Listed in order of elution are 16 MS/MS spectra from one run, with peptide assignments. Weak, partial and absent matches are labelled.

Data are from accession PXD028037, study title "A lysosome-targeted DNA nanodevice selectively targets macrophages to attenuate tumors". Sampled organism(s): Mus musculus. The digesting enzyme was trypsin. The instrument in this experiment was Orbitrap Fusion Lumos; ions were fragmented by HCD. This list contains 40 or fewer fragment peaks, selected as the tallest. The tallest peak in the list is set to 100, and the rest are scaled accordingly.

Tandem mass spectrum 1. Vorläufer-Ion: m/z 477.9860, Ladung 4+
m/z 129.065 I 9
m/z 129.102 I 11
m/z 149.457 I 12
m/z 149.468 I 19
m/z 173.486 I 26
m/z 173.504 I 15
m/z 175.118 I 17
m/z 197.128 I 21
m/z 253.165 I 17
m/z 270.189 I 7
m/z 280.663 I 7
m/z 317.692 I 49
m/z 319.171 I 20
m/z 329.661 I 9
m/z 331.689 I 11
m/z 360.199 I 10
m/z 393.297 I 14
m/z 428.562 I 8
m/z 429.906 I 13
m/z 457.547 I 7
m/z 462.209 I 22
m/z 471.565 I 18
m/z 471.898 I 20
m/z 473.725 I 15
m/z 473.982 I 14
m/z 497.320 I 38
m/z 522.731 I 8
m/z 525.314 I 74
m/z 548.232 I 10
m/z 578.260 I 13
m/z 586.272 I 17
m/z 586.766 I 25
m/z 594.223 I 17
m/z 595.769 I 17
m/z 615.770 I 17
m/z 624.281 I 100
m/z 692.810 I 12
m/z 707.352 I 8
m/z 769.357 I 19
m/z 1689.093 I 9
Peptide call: IRPSAHGARPGSQN[+0.9840]C[+57.0215]GSR
Confidence: highly likely, 85%
Modifications: deamidation on N14 and carbamidomethylation on C15
Precursor error: +0.8 ppm
Matched intensity: 56%
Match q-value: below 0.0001
Taxon: Mus musculus
Observed mass: 1907.915 Da
Labelled peaks:
624.281 → y12^2
525.314 → b5
497.320 → a5
586.766 → y11-H2O^2
462.209 → y13^3
319.171 → y3
594.223 → y5
175.118 → y1
253.165 → b2-NH3
615.770 → y12-NH3^2
595.769 → y11^2
473.725 → parent-NH3^4
692.810 → y13^2
331.689 → b6^2
360.199 → b7^2
129.065 → internal GA
707.352 → b14-NH3^2
270.189 → b2

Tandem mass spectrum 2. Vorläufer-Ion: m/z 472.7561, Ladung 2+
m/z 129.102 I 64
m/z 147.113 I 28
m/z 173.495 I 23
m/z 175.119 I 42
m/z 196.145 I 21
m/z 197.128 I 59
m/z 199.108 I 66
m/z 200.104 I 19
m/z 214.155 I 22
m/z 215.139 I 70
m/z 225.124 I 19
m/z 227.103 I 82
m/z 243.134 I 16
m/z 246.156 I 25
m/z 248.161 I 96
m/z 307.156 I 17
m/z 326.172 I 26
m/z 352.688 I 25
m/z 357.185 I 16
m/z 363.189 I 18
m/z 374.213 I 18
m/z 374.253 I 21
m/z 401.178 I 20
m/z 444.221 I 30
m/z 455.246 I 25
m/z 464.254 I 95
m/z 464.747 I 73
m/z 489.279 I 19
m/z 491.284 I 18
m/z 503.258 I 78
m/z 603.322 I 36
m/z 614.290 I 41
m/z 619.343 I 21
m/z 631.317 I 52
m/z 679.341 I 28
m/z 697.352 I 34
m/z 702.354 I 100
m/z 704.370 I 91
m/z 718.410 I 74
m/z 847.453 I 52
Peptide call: PEVQKDTK
Confidence: almost certain, 99%
Modifications: none
Precursor error: +0.2 ppm
Matched intensity: 36%
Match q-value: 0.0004
Taxon: Mus musculus
Observed mass: 943.498 Da
Labelled peaks:
248.161 → y2
227.103 → b2
718.410 → y6
199.108 → a2
129.102 → y1-H2O
847.453 → y7
697.352 → b6
147.113 → y1
679.341 → b6-H2O
326.172 → b3
619.343 → y5
363.189 → y3
491.284 → y4

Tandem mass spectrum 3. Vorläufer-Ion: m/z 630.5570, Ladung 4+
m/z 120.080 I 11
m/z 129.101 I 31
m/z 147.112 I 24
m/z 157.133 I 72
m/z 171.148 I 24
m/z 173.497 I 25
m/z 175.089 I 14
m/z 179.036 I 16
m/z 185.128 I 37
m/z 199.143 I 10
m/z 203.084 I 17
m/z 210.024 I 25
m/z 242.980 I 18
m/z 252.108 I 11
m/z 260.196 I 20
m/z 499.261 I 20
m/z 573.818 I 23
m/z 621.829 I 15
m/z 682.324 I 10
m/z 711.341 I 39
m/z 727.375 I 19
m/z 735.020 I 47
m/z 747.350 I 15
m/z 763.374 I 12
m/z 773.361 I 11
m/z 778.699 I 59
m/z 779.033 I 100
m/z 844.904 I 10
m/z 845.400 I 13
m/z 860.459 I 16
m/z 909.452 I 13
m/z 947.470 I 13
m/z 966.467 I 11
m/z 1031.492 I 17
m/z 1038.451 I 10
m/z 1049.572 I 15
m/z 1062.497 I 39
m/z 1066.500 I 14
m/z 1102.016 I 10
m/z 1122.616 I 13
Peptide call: unidentified
Observed mass: 2518.199 Da

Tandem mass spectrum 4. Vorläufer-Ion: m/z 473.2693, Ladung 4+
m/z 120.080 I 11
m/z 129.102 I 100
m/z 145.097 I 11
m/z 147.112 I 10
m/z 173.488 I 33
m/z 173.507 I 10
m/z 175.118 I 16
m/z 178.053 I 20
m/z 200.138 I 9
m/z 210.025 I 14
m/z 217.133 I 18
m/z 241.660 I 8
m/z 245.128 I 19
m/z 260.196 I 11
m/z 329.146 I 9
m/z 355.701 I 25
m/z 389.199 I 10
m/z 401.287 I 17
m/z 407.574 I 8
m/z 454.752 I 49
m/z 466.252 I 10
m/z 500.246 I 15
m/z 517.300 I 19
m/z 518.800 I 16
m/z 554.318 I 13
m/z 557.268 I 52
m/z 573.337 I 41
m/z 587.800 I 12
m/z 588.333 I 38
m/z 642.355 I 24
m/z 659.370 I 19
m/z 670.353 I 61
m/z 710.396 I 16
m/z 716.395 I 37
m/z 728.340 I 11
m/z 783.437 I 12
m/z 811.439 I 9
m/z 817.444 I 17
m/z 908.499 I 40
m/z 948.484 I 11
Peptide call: LRDN[+0.9840]GLLAKPTHGDIIR
Confidence: highly likely, 90%
Modifications: deamidation on N4
Precursor error: -0.1 ppm
Matched intensity: 50%
Taxon: Mus musculus
Observed mass: 1889.048 Da
Labelled peaks:
670.353 → b6
557.268 → b5
454.752 → y8^2
573.337 → y5
908.499 → y8
355.701 → y6^2
642.355 → a6
659.370 → b12^2
401.287 → y3
518.800 → y9^2
175.118 → y1
710.396 → y6
500.246 → b4
554.318 → y10^2
783.437 → b7
200.138 → internal AK
811.439 → y7
407.574 → y11^3

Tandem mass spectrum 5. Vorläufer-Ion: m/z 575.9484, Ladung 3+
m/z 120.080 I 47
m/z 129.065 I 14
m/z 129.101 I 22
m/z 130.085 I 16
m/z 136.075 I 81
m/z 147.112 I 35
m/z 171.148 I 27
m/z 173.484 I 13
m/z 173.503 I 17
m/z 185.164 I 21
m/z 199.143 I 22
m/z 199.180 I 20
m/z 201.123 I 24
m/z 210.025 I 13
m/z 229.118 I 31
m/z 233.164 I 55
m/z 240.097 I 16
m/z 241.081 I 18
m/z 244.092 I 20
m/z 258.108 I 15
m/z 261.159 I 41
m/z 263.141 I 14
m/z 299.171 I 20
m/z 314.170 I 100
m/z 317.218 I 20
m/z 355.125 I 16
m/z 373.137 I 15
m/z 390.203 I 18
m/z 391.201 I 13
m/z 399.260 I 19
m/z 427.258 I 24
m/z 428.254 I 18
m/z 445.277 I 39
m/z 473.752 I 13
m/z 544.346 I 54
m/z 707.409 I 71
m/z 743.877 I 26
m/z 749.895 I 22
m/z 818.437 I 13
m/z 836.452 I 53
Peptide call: FLEN[+0.9840]QEQEYVQAVK
Confidence: highly likely, 85%
Close rivals: FLENQ[+0.9840]EQEYVQAVK - less likely, 10%
Positional isomers that this scan does not fully resolve.
Modifications: deamidation on N4
Precursor error: -1.4 ppm
Matched intensity: 63%
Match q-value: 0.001
Taxon: Mus musculus
Observed mass: 1724.823 Da
Labelled peaks, assuming the first:
136.075 → immonium Y
707.409 → y6
233.164 → a2
544.346 → y5
836.452 → y7
120.080 → immonium F
261.159 → b2
445.277 → y4
147.112 → y1
129.101 → y1-H2O
244.092 → internal N[+0.9840]Q
317.218 → y3
299.171 → internal VQA
428.254 → y4-NH3
390.203 → b3
355.125 → internal EN[+0.9840]Q-H2O
240.097 → internal QE-H2O
130.085 → y1-NH3
373.137 → internal EN[+0.9840]Q
258.108 → internal QE
263.141 → internal YV
473.752 → y8-H2O^2
818.437 → y7-H2O

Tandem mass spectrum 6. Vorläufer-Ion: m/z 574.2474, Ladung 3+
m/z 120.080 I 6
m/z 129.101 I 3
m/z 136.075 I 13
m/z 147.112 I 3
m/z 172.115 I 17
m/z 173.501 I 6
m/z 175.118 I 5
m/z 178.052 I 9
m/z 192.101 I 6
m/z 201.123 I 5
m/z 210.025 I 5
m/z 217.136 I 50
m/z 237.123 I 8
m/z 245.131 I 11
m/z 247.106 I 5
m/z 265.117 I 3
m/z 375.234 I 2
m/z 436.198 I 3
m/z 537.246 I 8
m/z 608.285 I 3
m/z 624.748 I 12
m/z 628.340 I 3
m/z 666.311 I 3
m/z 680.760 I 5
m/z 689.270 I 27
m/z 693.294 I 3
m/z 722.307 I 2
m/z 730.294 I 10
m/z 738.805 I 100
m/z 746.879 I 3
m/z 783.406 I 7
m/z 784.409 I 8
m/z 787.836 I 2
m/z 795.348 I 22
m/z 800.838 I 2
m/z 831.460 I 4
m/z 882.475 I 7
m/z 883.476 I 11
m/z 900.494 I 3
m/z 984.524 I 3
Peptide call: MIVEC[+57.0215]VMNNATC[+57.0215]TR, carrying a sodium ion in place of a proton (+21.982 Da) at an undetermined site
Confidence: highly likely, 90%
Taxon: Mus musculus
Observed mass: 1719.720 Da
Labelled peaks:
738.805 → y12^2
217.136 → a2
689.270 → y11^2
795.348 → y13^2
245.131 → b2
730.294 → y12-NH3^2
537.246 → y4
680.760 → y11-NH3^2
175.118 → y1
608.285 → y5
436.198 → y3

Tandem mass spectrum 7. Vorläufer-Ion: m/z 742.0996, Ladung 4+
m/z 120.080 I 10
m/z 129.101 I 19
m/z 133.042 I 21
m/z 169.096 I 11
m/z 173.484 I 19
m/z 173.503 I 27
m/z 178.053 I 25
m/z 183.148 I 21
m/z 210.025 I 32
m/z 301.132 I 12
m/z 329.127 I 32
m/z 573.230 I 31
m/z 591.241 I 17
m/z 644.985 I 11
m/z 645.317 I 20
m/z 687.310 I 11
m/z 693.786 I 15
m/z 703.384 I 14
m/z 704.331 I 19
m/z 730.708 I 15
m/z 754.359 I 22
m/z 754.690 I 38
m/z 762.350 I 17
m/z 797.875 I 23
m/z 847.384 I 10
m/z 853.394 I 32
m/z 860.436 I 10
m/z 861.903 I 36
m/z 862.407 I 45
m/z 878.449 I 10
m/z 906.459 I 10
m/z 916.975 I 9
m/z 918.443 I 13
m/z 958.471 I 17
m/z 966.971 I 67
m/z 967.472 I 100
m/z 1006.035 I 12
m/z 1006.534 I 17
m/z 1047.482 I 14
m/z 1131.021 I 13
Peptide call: EEFNALPAC[+57.0215]PIQATC[+57.0215]EAASKEENKEK via the M+1 peak
Confidence: highly likely, 90%
Modifications: carbamidomethylation on C9 and carbamidomethylation on C15
Matched intensity: 69%
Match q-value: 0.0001
Taxon: Mus musculus
Observed mass: 2964.369 Da (M+1 peak)
Labelled peaks:
967.472 → y17^2+i
966.971 → y17^2
862.407 → y15^2+i
754.690 → y20^3+i
861.903 → y15^2
853.394 → y15-NH3^2
329.127 → internal PAC[+57.0215]
573.230 → b5-H2O
797.875 → y14^2
754.359 → y20^3
133.042 → immonium C(cam)
645.317 → y17^3+i
704.331 → b6
129.101 → y1-H2O
591.241 → b5
958.471 → y17-NH3^2
762.350 → y13^2
918.443 → y16^2
1131.021 → y20^2
687.310 → b6-NH3
644.985 → y17^3
120.080 → immonium F

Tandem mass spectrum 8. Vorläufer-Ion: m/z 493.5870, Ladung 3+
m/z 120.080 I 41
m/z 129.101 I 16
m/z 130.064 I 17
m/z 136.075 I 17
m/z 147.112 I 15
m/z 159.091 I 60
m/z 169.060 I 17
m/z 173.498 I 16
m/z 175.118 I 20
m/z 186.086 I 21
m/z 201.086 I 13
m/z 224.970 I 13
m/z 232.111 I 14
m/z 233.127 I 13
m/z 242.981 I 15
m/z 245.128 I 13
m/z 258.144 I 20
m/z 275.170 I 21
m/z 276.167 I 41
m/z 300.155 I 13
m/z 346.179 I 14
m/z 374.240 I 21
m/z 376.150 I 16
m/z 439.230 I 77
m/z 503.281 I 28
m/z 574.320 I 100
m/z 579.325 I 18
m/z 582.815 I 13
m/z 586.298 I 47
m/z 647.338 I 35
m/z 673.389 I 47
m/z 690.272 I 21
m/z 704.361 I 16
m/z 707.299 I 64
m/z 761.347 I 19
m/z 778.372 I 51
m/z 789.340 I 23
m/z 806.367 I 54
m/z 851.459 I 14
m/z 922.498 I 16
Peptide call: unidentified
Observed mass: 1477.739 Da

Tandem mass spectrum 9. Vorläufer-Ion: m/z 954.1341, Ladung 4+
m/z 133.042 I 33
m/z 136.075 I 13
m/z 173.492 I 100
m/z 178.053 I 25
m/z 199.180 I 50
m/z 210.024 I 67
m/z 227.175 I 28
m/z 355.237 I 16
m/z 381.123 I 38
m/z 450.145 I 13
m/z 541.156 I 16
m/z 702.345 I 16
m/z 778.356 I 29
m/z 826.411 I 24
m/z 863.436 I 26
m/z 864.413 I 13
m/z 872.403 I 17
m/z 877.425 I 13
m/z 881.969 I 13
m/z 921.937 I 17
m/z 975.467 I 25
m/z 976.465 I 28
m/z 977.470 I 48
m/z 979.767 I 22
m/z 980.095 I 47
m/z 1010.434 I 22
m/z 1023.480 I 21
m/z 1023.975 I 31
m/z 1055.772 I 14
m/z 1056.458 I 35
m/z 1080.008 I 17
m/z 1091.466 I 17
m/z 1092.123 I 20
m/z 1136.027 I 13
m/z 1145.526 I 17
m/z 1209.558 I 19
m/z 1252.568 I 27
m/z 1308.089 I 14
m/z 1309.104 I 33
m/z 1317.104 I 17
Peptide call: unidentified
Observed mass: 3812.507 Da

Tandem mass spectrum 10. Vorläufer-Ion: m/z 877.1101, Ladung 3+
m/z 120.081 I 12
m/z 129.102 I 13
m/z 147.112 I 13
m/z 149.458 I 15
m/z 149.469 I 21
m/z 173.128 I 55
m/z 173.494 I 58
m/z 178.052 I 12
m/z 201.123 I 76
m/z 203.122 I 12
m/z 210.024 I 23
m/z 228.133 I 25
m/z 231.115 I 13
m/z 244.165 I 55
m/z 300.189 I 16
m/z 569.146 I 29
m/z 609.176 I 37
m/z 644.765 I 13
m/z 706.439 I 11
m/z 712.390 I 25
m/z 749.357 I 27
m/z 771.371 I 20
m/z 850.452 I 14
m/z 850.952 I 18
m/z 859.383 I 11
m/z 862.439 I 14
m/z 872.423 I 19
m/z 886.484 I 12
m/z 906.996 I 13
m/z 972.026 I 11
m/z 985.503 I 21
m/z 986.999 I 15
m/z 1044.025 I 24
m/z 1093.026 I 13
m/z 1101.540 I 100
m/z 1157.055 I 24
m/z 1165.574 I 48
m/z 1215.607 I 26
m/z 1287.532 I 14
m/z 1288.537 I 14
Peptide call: SLVQN[+0.9840]NC[+57.0215]LSRPNIFLC[+57.0215]PEIEPK
Confidence: less likely, 35%
Observed mass: 2628.308 Da
Labelled peaks:
1101.540 → y18^2
201.123 → b2
244.165 → y2
173.128 → a2
1165.574 → y19^2
228.133 → internal VQ
712.390 → y6
1044.025 → y17^2
1157.055 → y19-NH3^2
985.503 → y8
872.423 → y7
850.952 → y14^2+i
300.189 → b3
986.999 → y16^2
850.452 → y14^2
1093.026 → y18-NH3^2
129.102 → y1-H2O
147.112 → y1
906.996 → y15^2
120.081 → immonium F

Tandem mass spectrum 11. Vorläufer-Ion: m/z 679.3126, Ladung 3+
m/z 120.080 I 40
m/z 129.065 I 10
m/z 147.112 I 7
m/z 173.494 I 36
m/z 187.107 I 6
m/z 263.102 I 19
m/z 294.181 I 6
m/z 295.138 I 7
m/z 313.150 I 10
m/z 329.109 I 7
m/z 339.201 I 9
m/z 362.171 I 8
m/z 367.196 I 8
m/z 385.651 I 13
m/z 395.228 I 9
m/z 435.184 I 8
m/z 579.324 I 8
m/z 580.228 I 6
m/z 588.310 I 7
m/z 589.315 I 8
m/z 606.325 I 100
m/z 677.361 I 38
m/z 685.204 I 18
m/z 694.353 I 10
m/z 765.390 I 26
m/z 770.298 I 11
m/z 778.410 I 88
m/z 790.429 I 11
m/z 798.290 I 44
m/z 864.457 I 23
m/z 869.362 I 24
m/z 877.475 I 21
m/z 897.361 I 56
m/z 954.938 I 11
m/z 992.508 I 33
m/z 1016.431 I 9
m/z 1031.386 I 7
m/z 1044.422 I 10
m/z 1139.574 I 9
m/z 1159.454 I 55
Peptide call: GADC[+57.0215]C[+57.0215]VLVFDVTAPNTFK + a sodium ion in place of a proton (+21.982 Da) (site open)
Confidence: highly likely, 90%
Taxon: Mus musculus
Observed mass: 2034.916 Da
Labelled peaks:
606.325 → y5
778.410 → y7
897.361 → b8
1159.454 → b10
798.290 → b7
120.080 → immonium F
677.361 → y6
992.508 → y9
869.362 → a8
877.475 → y8
263.102 → internal FD
685.204 → b6
770.298 → a7
313.150 → internal PNT
1044.422 → b9
129.065 → b2
1139.574 → y10
1016.431 → a9
395.228 → y3
362.171 → internal VFD
588.310 → y5-H2O
295.138 → internal PNT-H2O
147.112 → y1
294.181 → y2

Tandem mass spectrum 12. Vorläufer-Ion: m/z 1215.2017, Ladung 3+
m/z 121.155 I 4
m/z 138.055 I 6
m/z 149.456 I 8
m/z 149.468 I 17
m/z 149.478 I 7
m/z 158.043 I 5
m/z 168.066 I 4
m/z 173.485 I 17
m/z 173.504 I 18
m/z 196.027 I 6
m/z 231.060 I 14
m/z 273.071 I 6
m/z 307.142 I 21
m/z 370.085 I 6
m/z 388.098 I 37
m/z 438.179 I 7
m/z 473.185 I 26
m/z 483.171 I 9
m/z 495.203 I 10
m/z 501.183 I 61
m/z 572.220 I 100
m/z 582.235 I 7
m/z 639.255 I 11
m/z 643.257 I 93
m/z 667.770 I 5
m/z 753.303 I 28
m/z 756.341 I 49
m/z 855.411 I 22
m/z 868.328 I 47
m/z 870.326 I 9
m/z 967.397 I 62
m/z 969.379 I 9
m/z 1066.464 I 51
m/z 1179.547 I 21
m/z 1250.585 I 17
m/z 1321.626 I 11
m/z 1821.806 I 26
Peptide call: AGPC[+57.0215]VEEPEQM[+15.9949]TTSSNDHYRSRSHADYTLC[+57.0215]K via the M+1 peak
Confidence: about even, 55%
Observed mass: 3642.583 Da (M+1 peak)
Labelled peaks:
307.142 → y2
1250.585 → y10
969.379 → b9

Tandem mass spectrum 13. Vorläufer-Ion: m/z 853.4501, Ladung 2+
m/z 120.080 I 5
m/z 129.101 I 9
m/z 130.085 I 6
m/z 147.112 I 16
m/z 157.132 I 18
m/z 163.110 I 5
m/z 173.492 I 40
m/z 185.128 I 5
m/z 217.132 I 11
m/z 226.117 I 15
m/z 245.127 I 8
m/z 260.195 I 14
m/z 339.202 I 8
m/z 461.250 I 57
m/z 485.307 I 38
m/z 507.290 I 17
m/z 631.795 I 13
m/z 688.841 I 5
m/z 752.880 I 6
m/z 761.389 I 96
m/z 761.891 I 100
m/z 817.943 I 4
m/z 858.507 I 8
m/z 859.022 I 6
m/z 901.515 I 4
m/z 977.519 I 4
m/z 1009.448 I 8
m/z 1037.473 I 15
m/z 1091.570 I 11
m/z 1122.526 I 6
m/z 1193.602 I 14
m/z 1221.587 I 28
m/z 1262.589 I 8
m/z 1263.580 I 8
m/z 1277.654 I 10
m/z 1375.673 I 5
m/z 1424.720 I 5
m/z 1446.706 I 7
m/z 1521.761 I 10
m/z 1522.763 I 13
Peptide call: ALPFWNEEIVPQIK with a sodium ion in place of a proton (+21.982 Da); the site is not settled
Confidence: highly likely, 90%
Taxon: Mus musculus
Observed mass: 1704.886 Da
Labelled peaks:
761.891 → y12^2+i
761.389 → y12^2
485.307 → y4
1221.587 → b10
157.132 → a2
147.112 → y1
226.117 → internal PQ
1193.602 → a10
260.195 → y2
1522.763 → y12+i
1091.570 → y9
217.132 → internal PF-CO
1277.654 → y10
1521.761 → y12
129.101 → y1-H2O
245.127 → internal PF
1009.448 → b8
339.202 → internal PQI
1446.706 → b12
130.085 → y1-NH3
752.880 → y12-NH3^2
1122.526 → b9
1424.720 → y11
120.080 → immonium F
185.128 → b2
817.943 → y13^2
977.519 → y8

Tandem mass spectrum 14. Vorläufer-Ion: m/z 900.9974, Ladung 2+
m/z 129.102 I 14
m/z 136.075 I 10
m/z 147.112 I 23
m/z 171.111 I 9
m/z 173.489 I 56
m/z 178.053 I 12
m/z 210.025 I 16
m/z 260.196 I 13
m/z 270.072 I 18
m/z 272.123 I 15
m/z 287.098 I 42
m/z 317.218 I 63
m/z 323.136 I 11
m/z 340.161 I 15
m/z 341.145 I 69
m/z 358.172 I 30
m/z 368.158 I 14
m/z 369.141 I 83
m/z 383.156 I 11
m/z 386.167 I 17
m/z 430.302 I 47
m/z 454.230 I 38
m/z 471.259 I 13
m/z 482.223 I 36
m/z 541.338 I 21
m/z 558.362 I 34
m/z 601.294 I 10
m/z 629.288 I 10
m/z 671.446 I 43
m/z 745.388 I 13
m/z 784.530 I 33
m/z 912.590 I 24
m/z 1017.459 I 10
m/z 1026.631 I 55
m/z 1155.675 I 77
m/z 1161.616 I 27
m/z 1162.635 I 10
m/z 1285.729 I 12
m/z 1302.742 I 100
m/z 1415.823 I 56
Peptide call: NN[+0.9840]GVLFENQLLQIGLK
Confidence: almost certain, 98%
Modifications: deamidation on N2
Precursor error: +1.2 ppm
Matched intensity: 74%
Taxon: Mus musculus
Observed mass: 1799.980 Da
Labelled peaks:
1302.742 → y11
369.141 → b4-NH3
1155.675 → y10
317.218 → y3
1415.823 → y12
1026.631 → y9
430.302 → y4
671.446 → y6
287.098 → b3
482.223 → b5-NH3
558.362 → y5
784.530 → y7
358.172 → a4
912.590 → y8
147.112 → y1
541.338 → y5-NH3
270.072 → b3-NH3
386.167 → b4
272.123 → internal N[+0.9840]GV
368.158 → b4-H2O
129.102 → y1-H2O
260.196 → y2
1285.729 → y11-NH3
1017.459 → b9
629.288 → b6-NH3
171.111 → internal IG

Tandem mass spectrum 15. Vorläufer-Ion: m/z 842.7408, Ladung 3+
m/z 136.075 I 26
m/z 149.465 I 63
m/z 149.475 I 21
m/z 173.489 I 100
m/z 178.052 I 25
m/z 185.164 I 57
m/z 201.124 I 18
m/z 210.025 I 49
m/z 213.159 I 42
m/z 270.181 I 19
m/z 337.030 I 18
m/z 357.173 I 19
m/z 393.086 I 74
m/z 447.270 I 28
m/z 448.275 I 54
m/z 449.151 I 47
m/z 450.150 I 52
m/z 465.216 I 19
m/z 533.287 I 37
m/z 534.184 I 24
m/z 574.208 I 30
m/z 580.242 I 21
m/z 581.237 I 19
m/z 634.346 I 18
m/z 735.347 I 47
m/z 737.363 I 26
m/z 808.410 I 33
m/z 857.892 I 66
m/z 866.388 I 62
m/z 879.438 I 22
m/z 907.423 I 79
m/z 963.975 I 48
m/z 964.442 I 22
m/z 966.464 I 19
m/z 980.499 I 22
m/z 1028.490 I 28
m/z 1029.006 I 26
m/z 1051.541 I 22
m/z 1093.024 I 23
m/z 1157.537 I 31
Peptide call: LVEEEIVSPSDLDLVMSDGLGMR with a sodium ion in place of a proton (+21.982 Da) (unlocalised)
Confidence: about even, 40%
Observed mass: 2525.201 Da
Labelled peaks:
907.423 → y17^2
857.892 → y16^2
866.388 → y8
185.164 → a2
963.975 → y18^2
735.347 → y7
213.159 → b2
533.287 → y5
1157.537 → y21^2
1028.490 → y19^2
1093.024 → y20^2

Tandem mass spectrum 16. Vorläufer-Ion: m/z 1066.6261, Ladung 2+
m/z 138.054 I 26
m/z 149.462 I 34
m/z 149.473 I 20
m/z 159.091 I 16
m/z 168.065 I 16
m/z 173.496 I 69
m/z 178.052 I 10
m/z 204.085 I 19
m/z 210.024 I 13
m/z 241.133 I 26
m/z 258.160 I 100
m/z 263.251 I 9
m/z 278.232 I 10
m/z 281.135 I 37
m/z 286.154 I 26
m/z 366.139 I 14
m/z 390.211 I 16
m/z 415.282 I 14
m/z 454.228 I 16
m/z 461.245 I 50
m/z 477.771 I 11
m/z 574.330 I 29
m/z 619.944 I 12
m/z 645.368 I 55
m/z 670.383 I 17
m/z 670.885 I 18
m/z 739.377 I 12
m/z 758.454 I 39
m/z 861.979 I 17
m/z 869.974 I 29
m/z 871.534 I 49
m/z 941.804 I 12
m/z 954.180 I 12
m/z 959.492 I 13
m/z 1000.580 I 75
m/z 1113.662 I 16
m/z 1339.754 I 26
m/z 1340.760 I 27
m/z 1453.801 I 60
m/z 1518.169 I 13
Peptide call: VLVLTSC[+57.0215]RAFLLSARIPSK via the M+1 peak
Confidence: about even, 60%
Observed mass: 2131.238 Da (M+1 peak)
Labelled peaks:
1000.580 → b9
871.534 → y8
758.454 → y7
1113.662 → y10-H2O